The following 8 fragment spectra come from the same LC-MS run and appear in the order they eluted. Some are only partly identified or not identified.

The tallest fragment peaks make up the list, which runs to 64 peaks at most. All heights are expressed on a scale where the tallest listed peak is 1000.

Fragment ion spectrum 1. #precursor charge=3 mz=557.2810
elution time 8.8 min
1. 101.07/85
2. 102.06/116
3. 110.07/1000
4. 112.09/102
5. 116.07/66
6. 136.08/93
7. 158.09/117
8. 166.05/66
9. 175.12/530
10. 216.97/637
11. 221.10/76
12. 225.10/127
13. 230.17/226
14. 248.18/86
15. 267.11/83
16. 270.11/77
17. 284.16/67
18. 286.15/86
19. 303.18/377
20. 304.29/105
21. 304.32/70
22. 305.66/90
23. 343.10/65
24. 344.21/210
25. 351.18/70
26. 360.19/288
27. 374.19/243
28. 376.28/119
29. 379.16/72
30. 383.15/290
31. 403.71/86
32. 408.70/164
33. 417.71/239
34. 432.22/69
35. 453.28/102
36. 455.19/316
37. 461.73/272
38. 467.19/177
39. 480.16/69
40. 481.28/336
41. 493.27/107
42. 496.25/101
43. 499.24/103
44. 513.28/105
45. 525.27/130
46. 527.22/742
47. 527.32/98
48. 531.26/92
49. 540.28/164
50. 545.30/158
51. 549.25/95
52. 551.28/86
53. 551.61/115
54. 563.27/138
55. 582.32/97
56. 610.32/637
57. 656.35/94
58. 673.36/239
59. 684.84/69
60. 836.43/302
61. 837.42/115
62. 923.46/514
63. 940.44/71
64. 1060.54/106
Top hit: (+229.16)-NHEHSYQLEQR, probability 99%
PTMs: a TMT 6/10/11-plex tag on the N-terminus; Formula: C68[13C]4H109N22[15N]O23; Share of listed intensity explained: 58%; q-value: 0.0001
Marked peaks: 101.07 imm(Q), 102.06 imm(E), 110.07 imm(H), 112.09 imm(R-NH3), 136.08 imm(Y), 158.09 y(1)-NH3, 175.12 y(1), 225.10 int(HS), 230.17 intact tag, 286.15 y(2)-NH3, 303.18 y(2), 305.66 b(3)²⁺, 344.21 b(1), 374.19 b(4)²⁺, 408.70 b(5)-H2O²⁺, 417.71 b(5)²⁺, 432.22 y(3), 453.28 a(2), 481.28 b(2), 499.24 b(6)²⁺, 545.30 y(4), 551.28 parent-H2O³⁺, 551.61 parent-NH3³⁺, 563.27 b(7)²⁺, 582.32 a(3), 610.32 b(3), 656.35 y(5)-NH3, 673.36 y(5), 836.43 y(6), 923.46 y(7), 1060.54 y(8)

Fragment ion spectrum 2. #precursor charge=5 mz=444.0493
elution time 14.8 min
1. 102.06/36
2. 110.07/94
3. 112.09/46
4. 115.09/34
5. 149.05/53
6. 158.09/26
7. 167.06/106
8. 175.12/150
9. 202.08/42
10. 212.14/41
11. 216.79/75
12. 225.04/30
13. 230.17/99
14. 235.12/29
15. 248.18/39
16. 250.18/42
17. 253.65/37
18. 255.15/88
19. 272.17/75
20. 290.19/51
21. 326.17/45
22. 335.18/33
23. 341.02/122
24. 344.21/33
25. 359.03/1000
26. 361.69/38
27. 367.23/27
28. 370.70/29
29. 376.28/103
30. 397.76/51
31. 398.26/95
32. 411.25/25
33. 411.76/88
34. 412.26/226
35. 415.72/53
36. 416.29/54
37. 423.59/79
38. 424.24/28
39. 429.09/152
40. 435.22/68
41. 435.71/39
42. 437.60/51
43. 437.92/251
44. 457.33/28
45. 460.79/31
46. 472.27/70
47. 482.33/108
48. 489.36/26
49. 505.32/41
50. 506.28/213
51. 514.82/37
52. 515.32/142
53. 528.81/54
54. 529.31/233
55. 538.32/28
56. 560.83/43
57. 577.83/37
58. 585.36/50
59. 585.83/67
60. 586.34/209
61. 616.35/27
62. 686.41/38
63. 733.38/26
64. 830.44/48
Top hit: (+229.16)-HSGASAEVQK(+229.16)EEEK(+229.16), probability 90%
PTMs: a TMT 6/10/11-plex tag on the N-terminus, a TMT 6/10/11-plex tag on K10 and a TMT 6/10/11-plex tag on K14; Formula: C86[13C]12H161N22[15N]3O32; Share of listed intensity explained: 13%; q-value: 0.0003
Marked peaks: 102.06 imm(E), 110.07 imm(H), 230.17 intact tag, 326.17 b(5)-H2O²⁺, 335.18 b(5)²⁺, 361.69 b(6)-H2O²⁺, 367.23 b(1), 370.70 b(6)²⁺, 376.28 y(1), 435.22 b(7)²⁺, 505.32 y(2), 560.83 y(5)²⁺, 616.35 y(3)-H2O

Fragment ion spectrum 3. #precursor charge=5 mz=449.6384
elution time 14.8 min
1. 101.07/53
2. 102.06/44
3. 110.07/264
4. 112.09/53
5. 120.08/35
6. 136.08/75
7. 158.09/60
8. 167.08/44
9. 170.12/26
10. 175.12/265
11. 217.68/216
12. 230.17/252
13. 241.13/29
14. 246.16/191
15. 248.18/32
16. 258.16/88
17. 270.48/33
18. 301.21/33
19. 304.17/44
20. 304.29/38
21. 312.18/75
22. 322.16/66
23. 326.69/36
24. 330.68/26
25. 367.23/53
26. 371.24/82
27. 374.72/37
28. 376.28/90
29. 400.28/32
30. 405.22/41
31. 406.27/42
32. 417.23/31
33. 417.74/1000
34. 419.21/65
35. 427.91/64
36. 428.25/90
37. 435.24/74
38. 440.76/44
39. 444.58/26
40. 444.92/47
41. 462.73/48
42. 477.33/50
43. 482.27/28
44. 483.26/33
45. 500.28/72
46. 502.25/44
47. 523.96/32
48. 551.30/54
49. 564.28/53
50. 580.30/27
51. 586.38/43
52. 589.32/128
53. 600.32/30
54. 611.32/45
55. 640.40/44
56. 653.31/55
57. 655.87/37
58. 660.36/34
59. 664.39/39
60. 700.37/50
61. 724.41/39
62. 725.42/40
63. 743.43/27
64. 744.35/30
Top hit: (+229.16)-HFGEHSK(+229.16)PSSQEIM(+15.99)R, probability 99%
PTMs: a TMT 6/10/11-plex tag on the N-terminus, a TMT 6/10/11-plex tag on K7 and oxidation on M14; Formula: C91[13C]8H156N26[15N]2O29S; Share of listed intensity explained: 37%; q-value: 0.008
Marked peaks: 101.07 imm(Q), 102.06 imm(E), 110.07 imm(H), 112.09 imm(R-NH3), 120.08 imm(F), 158.09 y(1)-NH3, 175.12 y(1), 230.17 intact tag, 258.16 y(2)-CH4SO, 322.16 y(2), 367.23 b(1), 371.24 y(3)-CH4SO, 417.23 y(3)-H2O, 419.21 b(5)²⁺, 427.91 b(7)³⁺, 428.25 b(7)³⁺ iso1, 435.24 y(3), 462.73 b(6)²⁺, 500.28 y(4)-CH4SO, 564.28 y(4), 700.37 b(4)

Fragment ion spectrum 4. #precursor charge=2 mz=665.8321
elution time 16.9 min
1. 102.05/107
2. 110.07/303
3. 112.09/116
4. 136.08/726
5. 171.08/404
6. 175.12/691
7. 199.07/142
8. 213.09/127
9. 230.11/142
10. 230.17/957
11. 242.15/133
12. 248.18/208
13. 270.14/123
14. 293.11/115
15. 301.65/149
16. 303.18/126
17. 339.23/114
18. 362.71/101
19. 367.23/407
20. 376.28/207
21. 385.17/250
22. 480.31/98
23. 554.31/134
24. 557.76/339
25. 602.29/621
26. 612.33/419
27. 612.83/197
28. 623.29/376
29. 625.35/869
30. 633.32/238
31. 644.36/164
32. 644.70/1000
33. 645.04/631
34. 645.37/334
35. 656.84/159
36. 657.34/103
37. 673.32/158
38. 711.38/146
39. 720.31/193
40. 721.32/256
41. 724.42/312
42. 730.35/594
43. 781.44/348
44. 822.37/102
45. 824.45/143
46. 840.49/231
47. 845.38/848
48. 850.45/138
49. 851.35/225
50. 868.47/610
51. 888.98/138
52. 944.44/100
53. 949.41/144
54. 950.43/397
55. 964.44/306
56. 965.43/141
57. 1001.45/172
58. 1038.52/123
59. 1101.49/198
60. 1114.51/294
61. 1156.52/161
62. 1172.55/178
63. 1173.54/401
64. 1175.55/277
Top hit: (+229.16)-HIC(+57.02)AIC(+57.02)GDR, probability 90%
PTMs: a TMT 6/10/11-plex tag on the N-terminus, carbamidomethylation on C3 and carbamidomethylation on C6; Formula: C51[13C]4H92N17[15N]O16S2; Share of listed intensity explained: 20%; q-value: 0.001
Marked peaks: 110.07 imm(H), 112.09 imm(R-NH3), 175.12 y(1), 230.17 intact tag, 339.23 a(1), 367.23 b(1), 480.31 b(2), 711.38 b(4), 824.45 b(5), 851.35 y(7), 964.44 y(8), 1156.52 b(8)

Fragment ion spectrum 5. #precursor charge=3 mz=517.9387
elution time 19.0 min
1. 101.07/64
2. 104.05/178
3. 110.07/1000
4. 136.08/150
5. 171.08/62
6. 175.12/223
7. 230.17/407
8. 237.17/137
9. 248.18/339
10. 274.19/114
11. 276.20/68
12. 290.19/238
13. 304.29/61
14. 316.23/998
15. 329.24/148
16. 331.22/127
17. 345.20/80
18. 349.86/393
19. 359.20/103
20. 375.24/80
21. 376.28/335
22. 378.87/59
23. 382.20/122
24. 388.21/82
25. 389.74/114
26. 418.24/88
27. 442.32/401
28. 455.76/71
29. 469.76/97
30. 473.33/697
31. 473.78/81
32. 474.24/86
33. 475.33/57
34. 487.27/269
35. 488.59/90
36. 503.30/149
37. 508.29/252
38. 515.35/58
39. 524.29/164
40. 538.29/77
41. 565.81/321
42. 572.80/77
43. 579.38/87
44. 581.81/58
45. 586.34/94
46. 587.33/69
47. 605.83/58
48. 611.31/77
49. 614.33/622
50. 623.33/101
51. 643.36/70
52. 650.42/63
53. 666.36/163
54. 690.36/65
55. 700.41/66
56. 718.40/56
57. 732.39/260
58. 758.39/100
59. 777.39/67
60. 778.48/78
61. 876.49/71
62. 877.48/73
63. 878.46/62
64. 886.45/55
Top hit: (+229.16)-EQVGDQYQTVR, probability 90%
PTMs: a TMT 6/10/11-plex tag on the N-terminus; Formula: C63[13C]4H107N18[15N]O23; Share of listed intensity explained: 19%; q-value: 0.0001
Marked peaks: 101.07 imm(Q), 136.08 imm(Y), 175.12 y(1), 230.17 intact tag, 274.19 y(2), 331.22 a(1), 375.24 y(3), 487.27 b(2), 503.30 y(4), 586.34 b(3), 643.36 b(4), 666.36 y(5), 758.39 b(5), 777.39 y(6)-NH3, 886.45 b(6)

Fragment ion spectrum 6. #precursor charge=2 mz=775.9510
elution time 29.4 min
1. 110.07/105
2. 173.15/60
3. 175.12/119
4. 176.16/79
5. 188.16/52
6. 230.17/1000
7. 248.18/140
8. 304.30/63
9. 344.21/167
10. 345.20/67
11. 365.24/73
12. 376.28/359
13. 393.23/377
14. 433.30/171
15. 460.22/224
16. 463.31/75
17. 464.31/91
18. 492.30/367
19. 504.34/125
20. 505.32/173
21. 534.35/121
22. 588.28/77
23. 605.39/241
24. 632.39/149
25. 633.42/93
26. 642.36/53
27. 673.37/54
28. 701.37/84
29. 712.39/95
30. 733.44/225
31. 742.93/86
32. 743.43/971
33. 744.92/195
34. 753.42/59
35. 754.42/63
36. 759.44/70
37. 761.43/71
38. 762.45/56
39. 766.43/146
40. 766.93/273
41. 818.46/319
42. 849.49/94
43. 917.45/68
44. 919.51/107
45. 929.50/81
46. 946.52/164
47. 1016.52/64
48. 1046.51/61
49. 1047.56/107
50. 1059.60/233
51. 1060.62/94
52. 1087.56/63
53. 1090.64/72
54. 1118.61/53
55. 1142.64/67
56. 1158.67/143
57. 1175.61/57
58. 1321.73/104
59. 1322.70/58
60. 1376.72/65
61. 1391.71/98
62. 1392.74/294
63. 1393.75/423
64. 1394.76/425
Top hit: (+229.16)-YVLQGEQAGK(+229.16), probability 99%
PTMs: a TMT 6/10/11-plex tag on the N-terminus and a TMT 6/10/11-plex tag on K10; Formula: C64[13C]8H117N15[15N]2O20; Share of listed intensity explained: 53%; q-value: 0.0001
Marked peaks: 230.17 intact tag, 365.24 a(1), 376.28 y(1), 393.23 b(1), 433.30 y(2), 464.31 a(2), 492.30 b(2), 504.34 y(3), 605.39 b(3), 632.39 y(4), 733.44 b(4), 743.43 y(5)-H2O, 761.43 y(5), 818.46 y(6), 919.51 b(6), 929.50 y(7)-NH3, 946.52 y(7), 1047.56 b(7), 1059.60 y(8), 1118.61 b(8), 1158.67 y(9), 1175.61 b(9)

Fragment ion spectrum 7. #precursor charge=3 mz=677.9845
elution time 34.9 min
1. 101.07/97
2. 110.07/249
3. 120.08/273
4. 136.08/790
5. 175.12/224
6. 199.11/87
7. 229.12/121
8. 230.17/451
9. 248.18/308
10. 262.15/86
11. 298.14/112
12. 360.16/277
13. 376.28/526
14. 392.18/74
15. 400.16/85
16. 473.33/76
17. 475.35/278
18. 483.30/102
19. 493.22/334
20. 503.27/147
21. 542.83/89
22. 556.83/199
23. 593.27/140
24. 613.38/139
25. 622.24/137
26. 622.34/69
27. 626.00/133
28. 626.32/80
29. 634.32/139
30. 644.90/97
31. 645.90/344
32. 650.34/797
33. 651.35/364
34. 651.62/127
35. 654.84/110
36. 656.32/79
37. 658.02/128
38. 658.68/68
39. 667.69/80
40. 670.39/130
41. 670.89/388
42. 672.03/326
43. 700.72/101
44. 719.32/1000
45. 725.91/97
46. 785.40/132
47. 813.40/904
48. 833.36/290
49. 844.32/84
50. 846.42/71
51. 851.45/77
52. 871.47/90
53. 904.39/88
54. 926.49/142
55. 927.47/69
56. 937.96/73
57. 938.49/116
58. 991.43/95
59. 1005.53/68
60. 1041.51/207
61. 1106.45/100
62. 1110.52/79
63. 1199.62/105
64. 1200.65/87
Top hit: (+229.16)-EGSFYLDSANPEGC(+57.02)TR, probability 99%
PTMs: a TMT 6/10/11-plex tag on the N-terminus and carbamidomethylation on C14; Formula: C83[13C]4H131N22[15N]O31S; Share of listed intensity explained: 50%; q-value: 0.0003
Marked peaks: 120.08 imm(F), 136.08 imm(Y), 175.12 y(1), 229.12 int(LD), 230.17 intact tag, 360.16 y(6)²⁺, 392.18 int(YLD), 493.22 y(4), 503.27 b(3), 622.34 a(4), 650.34 b(4), 719.32 y(6), 813.40 b(5), 833.36 y(7), 904.39 y(8), 926.49 b(6), 991.43 y(9), 1041.51 b(7), 1106.45 y(10), 1110.52 b(8)-H2O

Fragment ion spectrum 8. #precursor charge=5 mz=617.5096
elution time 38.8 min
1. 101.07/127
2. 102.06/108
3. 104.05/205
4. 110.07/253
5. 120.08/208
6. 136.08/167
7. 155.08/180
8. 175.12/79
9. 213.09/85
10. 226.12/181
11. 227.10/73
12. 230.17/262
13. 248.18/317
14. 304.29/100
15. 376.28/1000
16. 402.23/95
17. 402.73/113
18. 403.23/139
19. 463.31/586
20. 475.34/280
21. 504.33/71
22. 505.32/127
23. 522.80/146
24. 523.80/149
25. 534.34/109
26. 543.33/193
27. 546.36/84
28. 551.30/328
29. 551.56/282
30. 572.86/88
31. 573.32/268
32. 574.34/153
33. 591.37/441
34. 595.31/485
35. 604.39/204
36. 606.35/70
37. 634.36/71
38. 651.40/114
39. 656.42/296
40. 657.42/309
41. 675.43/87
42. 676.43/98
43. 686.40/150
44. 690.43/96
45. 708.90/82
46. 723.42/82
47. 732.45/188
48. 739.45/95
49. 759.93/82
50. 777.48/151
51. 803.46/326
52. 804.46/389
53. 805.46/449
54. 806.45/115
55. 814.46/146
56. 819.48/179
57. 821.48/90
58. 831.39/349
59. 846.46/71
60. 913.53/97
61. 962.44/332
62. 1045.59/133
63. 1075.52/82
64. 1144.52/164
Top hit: (+229.16)-QSQIQVFEDGADTTSPETPDSSASK(+229.16), probability 75%; or (+229.16)-QSQIQVFEDGADTTSPETDPSSASK(+229.16), probability 10%
The order of two neighbouring residues is in doubt.
Marked peaks for the leading candidate: 101.07 imm(Q), 102.06 imm(E), 120.08 imm(F), 230.17 intact tag, 376.28 y(1), 463.31 y(2), 534.34 y(3), 573.32 b(3), 686.40 b(4), 814.46 b(5), 913.53 b(6)

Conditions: This sample is of Rattus norvegicus origin. The study asks how gonadotropin-releasing hormone (GnRH) stimulation changes protein abundance and protein phosphorylation in the rat adenohypophysis, in relation to FSH synthesis and secretion. Male rats received a GnRH analog (gonadorelin) or served as negative controls, three pooled replicates per group. Samples were TMT-labelled, combined, fractionated by high-pH HPLC and analysed for the proteome and an IMAC-enriched phosphoproteome. Recorded for this sample: material: adenohypophysis; multiplexed conditions: negative control and GnRH (gonadorelin) treated. Digestion of the proteins employed trypsin. Instrument and fragmentation method: Q Exactive HF, HCD.